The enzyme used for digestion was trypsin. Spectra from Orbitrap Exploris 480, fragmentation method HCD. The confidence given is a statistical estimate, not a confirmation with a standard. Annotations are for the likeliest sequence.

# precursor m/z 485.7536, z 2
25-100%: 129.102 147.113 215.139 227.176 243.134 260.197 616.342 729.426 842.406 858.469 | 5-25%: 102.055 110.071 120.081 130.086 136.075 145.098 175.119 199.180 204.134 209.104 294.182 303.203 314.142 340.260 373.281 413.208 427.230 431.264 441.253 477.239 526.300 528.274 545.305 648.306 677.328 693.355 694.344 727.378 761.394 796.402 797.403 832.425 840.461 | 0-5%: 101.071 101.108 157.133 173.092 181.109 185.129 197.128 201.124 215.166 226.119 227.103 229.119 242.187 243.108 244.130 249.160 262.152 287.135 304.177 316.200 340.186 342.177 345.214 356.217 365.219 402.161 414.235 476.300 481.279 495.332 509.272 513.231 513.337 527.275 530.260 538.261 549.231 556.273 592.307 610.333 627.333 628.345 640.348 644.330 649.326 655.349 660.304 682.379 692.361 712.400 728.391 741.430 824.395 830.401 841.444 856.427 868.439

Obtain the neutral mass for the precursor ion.
969.493 Da, obtained as 2 × (m/z − 1.00728).

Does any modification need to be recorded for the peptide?
No, there is none to report.

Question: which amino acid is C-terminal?
That is lysine (K).

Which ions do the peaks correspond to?
imm(Q) (101.07); a(1) (101.11); imm(F) (120.08); y(1)-H2O (129.10); y(1)-NH3 (130.09); y(1) (147.11); b(2)-H2O (226.12); b(2)-NH3 (227.10); b(2) (244.13); y(2) (294.18); y(3) (441.25); prec-NH3 2+ (477.24); b(5)-NH3 (513.23); b(5) (530.26); y(5) (640.35); b(6)-NH3 (660.30); b(6) (677.33); y(6) (727.38); a(7) (796.40); b(7) (824.40); y(7) (842.41)

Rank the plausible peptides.
KDSAQFFK [secure, 99%]
Likely co-fragmented peptide: IEIANQVGK (2+, m/z 486.28): y(2) (204.13); b(2) (243.13); y(3) (303.20); b(3) (356.22); y(4) (431.26); y(5) (545.31); y(6) (616.34); y(7) (729.43); y(8) (858.47)